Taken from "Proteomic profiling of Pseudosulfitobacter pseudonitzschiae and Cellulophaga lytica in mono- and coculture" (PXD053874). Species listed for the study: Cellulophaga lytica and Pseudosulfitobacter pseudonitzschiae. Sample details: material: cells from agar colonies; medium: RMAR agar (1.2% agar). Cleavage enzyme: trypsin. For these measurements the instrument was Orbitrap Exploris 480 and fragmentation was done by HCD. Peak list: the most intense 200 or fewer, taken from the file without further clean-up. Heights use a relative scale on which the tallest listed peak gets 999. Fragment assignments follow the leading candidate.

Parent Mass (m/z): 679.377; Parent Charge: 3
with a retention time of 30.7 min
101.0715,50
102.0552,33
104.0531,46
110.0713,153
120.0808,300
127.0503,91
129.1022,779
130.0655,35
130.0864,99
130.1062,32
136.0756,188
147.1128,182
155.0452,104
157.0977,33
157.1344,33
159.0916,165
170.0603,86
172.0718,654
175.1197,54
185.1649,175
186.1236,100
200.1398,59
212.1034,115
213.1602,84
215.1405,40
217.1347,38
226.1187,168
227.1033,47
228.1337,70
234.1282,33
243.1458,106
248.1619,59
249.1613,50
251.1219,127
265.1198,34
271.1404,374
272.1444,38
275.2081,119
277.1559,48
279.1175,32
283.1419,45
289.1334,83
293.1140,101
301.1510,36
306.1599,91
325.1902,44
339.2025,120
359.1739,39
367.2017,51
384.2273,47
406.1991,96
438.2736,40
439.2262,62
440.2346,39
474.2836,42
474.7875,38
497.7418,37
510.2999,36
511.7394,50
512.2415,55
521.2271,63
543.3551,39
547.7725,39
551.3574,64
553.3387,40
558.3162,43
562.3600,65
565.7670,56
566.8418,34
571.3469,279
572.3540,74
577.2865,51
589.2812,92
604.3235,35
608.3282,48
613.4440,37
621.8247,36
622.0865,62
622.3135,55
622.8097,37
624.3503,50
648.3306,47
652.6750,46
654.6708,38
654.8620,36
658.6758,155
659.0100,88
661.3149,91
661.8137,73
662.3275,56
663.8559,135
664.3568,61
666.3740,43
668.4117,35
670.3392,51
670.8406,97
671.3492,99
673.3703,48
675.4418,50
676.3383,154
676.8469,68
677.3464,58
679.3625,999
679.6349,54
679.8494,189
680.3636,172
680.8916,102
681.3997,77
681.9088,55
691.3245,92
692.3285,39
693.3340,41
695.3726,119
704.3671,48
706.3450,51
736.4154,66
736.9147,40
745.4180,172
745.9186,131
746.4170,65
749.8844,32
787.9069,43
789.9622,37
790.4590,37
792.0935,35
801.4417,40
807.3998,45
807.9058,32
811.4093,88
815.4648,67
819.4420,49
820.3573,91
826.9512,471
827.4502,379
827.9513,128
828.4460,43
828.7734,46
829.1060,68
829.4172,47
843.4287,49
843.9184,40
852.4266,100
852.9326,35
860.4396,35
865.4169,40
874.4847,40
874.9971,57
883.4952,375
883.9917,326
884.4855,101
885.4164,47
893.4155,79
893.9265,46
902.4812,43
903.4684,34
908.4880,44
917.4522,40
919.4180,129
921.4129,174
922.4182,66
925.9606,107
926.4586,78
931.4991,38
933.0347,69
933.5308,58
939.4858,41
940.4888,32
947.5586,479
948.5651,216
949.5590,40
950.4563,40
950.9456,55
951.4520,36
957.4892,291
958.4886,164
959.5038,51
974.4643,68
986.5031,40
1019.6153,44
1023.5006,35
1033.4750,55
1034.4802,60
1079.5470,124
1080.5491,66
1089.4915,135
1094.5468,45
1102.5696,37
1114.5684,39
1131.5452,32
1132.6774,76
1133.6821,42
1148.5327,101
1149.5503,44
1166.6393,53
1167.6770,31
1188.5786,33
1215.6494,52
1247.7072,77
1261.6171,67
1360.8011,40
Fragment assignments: Imm-E 102.0552 | y1-H2O 129.1022 | y1-NH3 130.0864 | y1-H2O iso1 130.1062 | Imm-Y 136.0756 | y1 147.1128 | b2-NH3 155.0452 | b2 172.0718 | a3 243.1458 | b3 271.1404 | b3 iso1 272.1444 | y2 275.2081 | DGK internal 301.1510 | b4-NH3 367.2017 | b4 384.2273 | LYE internal 406.1991 | y3 438.2736 | y8(2+) 474.2836 | y8(2+) iso1 474.7875 | YELD internal 521.2271 | y4 551.3574 | y10(2+) 566.8418 | y11(2+) 624.3503 | y5 666.3740 | p-H2O(3+) 673.3703 | b6 676.3383 | b6 iso1 677.3464 | y13-H2O(2+) 736.4154 | y13-H2O(2+) iso1 736.9147 | y13(2+) 745.4180 | y13(2+) iso1 745.9186 | y13(2+) iso2 746.4170 | y14(2+) 826.9512 | y14(2+) iso1 827.4502 | y14(2+) iso2 827.9513 | y14(2+) iso3 828.4460 | y15-H2O(2+) 874.4847 | y15(2+) 883.4952 | y15(2+) iso1 883.9917 | y15(2+) iso2 884.4855 | y16(2+) 933.0347 | y16(2+) iso1 933.5308 | y8 947.5586 | y8 iso1 948.5651 | y10 1132.6774 | y10 iso1 1133.6821 | y11 1247.7072 | y12 1360.8011
Peptide matches:
#1 GNVLYELDGKPALDLYKK: 99%
Modified residues: none
Explained intensity: 38%
Bonds covered: 13 of 17
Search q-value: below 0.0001
Protein match: FIST C domain-containing protein (Celly_1238, F0RGN7)
Protein positions: 208-225
Protein's organism: Cellulophaga lytica
Observed mass: 2035.109 Da
Residues whose order the peaks leave open: G1-N2, G9-K10, P11-L13